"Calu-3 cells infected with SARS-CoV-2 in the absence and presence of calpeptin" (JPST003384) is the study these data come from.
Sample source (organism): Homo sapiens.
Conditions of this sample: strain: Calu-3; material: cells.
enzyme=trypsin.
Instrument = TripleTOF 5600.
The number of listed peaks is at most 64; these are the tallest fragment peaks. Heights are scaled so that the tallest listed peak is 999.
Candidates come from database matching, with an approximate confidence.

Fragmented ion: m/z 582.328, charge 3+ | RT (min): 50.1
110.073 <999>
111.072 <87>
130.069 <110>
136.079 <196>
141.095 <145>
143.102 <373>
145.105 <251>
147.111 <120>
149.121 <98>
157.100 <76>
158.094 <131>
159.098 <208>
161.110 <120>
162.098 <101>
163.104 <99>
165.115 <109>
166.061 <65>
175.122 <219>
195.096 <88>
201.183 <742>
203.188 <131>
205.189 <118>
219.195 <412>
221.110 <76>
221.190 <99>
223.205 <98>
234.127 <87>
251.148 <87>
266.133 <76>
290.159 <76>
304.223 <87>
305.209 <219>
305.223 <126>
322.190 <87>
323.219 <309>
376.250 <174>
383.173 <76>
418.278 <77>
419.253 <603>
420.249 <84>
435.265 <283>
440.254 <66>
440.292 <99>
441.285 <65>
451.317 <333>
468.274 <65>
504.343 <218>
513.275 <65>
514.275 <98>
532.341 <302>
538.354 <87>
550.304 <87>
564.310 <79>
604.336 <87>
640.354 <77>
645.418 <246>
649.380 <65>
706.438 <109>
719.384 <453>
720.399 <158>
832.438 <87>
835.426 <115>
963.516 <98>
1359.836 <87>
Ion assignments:
110.073 H immonium
158.094 y1-NH3
175.122 y1
322.190 y2
419.253 b1
435.265 y3
504.343 a2
532.341 b2
550.304 y4
645.418 b3
649.380 y5
720.399 y6
835.426 y7
Likeliest peptide: [+304.2054]-NLLHQDAVDLFR (99%)
Chemical formula: C71[13C]7H125N22[15N]O22 | Theoretical neutral mass: 1743.9575 Da | Matched intensity: 32% | Cleavages seen: 10 of 11 | Protein's organism: Homo sapiens | Observed mass: 1743.962 Da